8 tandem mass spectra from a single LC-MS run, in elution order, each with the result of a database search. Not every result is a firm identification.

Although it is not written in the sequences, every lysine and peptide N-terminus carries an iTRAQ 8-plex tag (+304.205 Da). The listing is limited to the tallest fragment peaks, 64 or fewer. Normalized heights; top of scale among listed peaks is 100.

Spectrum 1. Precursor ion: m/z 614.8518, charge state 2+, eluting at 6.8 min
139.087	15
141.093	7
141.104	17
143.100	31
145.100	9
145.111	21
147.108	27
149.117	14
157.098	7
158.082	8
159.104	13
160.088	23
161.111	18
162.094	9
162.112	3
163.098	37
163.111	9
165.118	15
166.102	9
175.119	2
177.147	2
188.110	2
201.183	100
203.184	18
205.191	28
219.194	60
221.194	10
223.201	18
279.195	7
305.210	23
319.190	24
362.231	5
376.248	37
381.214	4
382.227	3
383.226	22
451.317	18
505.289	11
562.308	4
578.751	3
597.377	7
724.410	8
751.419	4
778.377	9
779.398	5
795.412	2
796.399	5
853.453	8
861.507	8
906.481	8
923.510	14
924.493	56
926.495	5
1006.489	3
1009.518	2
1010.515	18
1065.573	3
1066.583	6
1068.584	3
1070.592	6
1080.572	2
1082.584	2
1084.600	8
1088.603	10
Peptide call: no confident match

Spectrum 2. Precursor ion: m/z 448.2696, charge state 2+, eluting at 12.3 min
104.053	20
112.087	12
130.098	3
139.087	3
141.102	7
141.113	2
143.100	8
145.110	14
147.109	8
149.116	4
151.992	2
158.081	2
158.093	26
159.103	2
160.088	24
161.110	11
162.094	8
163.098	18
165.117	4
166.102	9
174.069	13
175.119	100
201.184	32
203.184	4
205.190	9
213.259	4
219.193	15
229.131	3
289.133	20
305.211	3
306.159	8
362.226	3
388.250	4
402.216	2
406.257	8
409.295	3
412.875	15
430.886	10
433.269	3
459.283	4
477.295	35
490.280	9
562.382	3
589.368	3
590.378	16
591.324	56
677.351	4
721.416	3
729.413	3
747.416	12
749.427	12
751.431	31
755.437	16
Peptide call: none found

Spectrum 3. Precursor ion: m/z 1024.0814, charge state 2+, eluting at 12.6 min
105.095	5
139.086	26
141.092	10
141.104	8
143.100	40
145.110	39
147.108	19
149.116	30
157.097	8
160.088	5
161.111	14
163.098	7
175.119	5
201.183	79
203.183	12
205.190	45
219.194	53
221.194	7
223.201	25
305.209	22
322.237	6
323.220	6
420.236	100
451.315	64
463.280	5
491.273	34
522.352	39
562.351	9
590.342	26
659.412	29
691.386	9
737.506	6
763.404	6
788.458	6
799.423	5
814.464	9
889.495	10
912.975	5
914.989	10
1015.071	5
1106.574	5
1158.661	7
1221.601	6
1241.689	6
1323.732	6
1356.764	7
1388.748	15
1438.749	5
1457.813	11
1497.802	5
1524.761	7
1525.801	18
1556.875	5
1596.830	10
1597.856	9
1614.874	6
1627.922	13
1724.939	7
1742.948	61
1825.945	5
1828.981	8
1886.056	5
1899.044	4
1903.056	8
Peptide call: unknown

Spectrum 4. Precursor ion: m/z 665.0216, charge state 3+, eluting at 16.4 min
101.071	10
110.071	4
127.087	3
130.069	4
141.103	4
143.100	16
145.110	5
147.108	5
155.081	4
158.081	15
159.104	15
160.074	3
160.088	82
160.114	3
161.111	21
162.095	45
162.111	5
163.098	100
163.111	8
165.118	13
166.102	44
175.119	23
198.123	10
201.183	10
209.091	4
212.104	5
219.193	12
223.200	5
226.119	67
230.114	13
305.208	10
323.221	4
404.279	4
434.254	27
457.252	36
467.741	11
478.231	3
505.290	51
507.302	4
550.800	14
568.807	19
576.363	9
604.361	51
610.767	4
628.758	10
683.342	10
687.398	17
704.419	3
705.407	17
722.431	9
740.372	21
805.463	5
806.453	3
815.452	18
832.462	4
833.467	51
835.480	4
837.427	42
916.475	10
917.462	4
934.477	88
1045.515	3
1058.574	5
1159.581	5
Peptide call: none found

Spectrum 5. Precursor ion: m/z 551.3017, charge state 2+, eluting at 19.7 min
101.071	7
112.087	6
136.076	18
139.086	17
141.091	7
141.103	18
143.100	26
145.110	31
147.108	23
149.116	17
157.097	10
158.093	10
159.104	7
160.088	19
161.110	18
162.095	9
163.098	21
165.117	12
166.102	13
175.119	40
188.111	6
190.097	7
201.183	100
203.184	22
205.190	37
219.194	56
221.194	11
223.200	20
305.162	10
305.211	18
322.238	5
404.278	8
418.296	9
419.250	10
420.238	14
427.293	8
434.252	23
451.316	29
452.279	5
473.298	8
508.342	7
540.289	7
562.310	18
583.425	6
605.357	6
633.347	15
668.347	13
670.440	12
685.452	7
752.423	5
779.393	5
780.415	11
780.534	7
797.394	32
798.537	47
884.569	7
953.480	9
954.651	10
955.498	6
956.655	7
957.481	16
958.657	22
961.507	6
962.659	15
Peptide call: no reliable match

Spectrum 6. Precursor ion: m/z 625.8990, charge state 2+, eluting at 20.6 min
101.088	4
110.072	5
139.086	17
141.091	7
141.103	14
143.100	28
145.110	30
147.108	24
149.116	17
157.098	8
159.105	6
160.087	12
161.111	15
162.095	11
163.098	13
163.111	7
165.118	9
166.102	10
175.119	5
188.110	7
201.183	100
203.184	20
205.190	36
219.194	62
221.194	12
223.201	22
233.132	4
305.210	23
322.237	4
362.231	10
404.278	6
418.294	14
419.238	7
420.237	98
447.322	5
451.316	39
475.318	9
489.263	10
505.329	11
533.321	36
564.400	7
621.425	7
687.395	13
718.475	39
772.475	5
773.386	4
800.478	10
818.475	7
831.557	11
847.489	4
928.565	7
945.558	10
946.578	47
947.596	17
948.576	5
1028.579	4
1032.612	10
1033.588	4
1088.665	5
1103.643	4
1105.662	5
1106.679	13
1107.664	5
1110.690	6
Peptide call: unassigned

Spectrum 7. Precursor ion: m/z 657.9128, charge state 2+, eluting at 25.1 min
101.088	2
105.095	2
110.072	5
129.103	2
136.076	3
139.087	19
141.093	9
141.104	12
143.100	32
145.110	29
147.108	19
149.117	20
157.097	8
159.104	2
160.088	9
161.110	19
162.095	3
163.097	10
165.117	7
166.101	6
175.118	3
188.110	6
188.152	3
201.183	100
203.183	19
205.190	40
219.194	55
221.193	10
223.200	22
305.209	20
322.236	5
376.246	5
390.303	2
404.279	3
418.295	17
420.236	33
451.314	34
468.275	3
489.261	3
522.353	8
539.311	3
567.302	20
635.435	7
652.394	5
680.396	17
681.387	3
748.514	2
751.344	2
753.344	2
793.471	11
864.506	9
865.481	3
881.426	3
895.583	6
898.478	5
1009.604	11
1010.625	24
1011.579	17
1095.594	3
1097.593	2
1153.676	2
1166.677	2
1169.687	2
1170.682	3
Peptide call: no confident match

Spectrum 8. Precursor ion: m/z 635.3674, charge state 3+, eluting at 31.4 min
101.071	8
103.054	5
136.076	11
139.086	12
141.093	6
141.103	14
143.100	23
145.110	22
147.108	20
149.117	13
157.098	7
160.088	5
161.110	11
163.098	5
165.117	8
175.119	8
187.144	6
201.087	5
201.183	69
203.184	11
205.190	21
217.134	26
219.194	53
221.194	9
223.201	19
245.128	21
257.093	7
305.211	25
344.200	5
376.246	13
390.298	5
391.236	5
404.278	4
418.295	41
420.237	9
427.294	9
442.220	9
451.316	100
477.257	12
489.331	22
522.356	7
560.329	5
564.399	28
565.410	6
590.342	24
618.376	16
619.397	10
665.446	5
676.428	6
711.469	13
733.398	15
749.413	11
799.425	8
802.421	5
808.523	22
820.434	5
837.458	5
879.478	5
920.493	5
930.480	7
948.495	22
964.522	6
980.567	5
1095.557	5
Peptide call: no peptide assigned
Seems to contain ions of: IAEDSQFPFIK (3+, m/z 635.03): y(1) 451.32, b(2) 489.33, y(2) 564.40, b(3) 618.38, y(3) 711.47, b(4) 733.40, y(4) 808.52, b(5) 820.43, b(6) 948.50, b(7) 1095.56

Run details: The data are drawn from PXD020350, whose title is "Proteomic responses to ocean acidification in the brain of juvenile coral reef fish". The sample was taken from Acanthochromis polyacanthus. The study examines how elevated CO2 (short-term, long-term developmental and inter-generational exposure) affects the brain proteome of 5-week-old juvenile spiny damselfish whose parents were either behaviourally sensitive or tolerant to elevated CO2. Pools of three brains per treatment and parental phenotype were labelled with iTRAQ 8-plex, giving two experiments (two family lines) each mixing four CO2 treatments for two parental phenotypes. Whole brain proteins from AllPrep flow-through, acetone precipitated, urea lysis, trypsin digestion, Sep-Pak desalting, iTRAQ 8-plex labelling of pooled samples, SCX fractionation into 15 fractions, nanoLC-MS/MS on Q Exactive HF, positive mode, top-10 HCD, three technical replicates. The digesting enzyme was trypsin. MS used: Q Exactive HF.